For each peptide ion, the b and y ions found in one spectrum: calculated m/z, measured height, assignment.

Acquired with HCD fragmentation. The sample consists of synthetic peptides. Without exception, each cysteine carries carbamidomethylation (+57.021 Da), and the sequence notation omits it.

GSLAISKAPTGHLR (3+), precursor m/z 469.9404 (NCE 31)
145.061 6 b2
175.119 6 y1
258.145 15 b3
288.203 2 y2
329.182 10 b4
340.696 18 y6++
376.214 6 y7++
425.262 1 y3
440.262 16 y8++
442.266 2 b5
482.283 11 y4
483.778 51 y9++
540.320 39 y10++
575.838 74 y11++
583.331 9 y5
632.380 9 y12++
680.384 100 y6
728.430 3 b8
751.421 56 y7
879.516 7 y8
966.548 15 y9

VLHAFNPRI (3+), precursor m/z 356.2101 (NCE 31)
132.102 7 y1
193.132 17 y3++
288.203 10 y2
350.219 31 b3
385.256 100 y3
421.256 18 b4
427.735 36 y7++
484.277 7 y8++
499.299 15 y4
568.324 7 b5
646.367 15 y5
717.404 46 y6
854.463 3 y7

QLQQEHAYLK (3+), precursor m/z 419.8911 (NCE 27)
147.113 100 y1
242.150 24 b2
260.197 34 y2
316.182 38 y5++
370.208 7 b3
380.703 24 y6++
423.260 38 y3
444.732 31 y7++
494.297 72 y4
508.762 24 y8++
556.280 21 b9++
565.304 21 y9++
631.356 34 y5
760.399 17 y6
888.457 10 y7

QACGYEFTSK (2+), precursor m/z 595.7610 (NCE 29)
147.113 16 y1
200.103 25 b2
234.145 41 y2
335.193 42 y3
360.134 3 b3
482.261 39 y4
496.213 41 y8++
611.304 50 y5
774.367 32 y6
831.388 100 y7
991.419 58 y8
1062.456 16 y9

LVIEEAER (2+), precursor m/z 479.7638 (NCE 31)
175.119 7 y1
213.160 29 b2
304.162 1 y2
326.244 1 b3
373.688 3 y6++
375.199 9 y3
504.241 23 y4
633.284 42 y5
746.368 100 y6
845.436 10 y7

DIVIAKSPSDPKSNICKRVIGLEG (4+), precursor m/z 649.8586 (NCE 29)
205.082 15 y2
229.118 100 b2
328.187 70 b3
441.271 21 b4
512.308 15 b5
524.296 91 y14+++
653.011 12 y18+++
673.366 15 y12++
695.709 21 y19+++
719.388 45 y20+++
727.435 18 b7
737.414 9 y13++
741.416 9 b20+++
743.441 12 y7
757.083 52 y21+++
760.423 9 b21+++
785.940 64 y14++
790.105 55 y22+++
798.118 45 b22+++
841.132 12 b23+++
843.454 9 y15++
935.496 39 y17++
979.012 36 y18++
1026.547 48 b10
1078.578 6 y20++

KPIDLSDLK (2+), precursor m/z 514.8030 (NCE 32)
147.113 40 y1
226.155 10 b2
260.197 87 y2
339.239 12 b3
375.224 6 y3
450.755 33 y8++
454.266 7 b4
462.256 11 y4
567.350 5 b5
575.340 16 y5
654.382 4 b6
690.367 29 y6
769.409 68 b7
803.451 36 y7
882.493 20 b8
900.504 100 y8

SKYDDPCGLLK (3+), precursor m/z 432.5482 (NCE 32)
147.113 85 y1
187.144 2 y3++
216.134 43 b2
247.616 2 b4++
260.197 61 y2
305.129 9 b5++
344.197 52 y6++
353.656 4 b6++
373.281 11 y3
379.198 17 b3
430.302 100 y4
494.225 67 b4
590.333 72 y5
609.251 97 b5
687.386 50 y6
706.304 5 b6
802.413 2 y7
917.440 3 y8
923.356 5 b8
1036.440 2 b9

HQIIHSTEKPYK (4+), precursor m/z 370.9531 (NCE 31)
147.113 47 y1
204.118 56 y3++
222.127 4 y5+++
266.125 67 b2
268.166 1 y4++
310.176 76 y2
315.180 55 b5++
330.507 7 y8+++
358.696 28 b6++
358.861 2 b9+++
368.201 2 y9+++
379.209 76 b3
383.211 7 y6++
391.212 26 b10+++
407.229 100 y3
409.219 11 b7++
426.727 10 y7++
445.567 4 b11+++
473.741 10 b8++
492.293 72 b4
495.256 15 y8++
535.324 11 y4
537.788 4 b9++
629.352 12 b5
664.366 11 y5
716.384 2 b6
765.414 5 y6
852.446 8 y7
946.474 2 b8

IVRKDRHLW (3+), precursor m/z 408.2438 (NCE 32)
205.097 44 y1
213.160 2 b2
318.181 9 y2
369.261 5 b3
384.746 20 b6++
453.275 67 b7++
455.240 2 y3
497.356 3 b4
505.786 14 y7++
509.817 25 b8++
555.320 100 y8++
611.341 4 y4
612.383 20 b5
768.484 13 b6
854.463 7 y6

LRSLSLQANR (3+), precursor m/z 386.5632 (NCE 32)
175.119 57 y1
180.603 1 y3++
244.632 1 y4++
270.192 9 b2
279.174 7 b5++
289.162 16 y2
357.224 17 b3
360.199 96 y3
470.309 22 b4
488.258 83 y4
557.341 100 b5
601.342 9 y5
670.425 18 b6
688.374 2 y6
798.483 2 b7

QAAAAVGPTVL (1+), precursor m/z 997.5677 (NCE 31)
132.102 3 y1
200.103 24 b2
231.170 14 y2
271.140 43 b3
342.177 59 b4
413.214 100 b5
429.271 65 y4
486.292 50 y5
512.283 56 b6
569.304 22 b7
585.361 32 y6
656.398 8 y7
767.405 9 b9
866.473 5 b10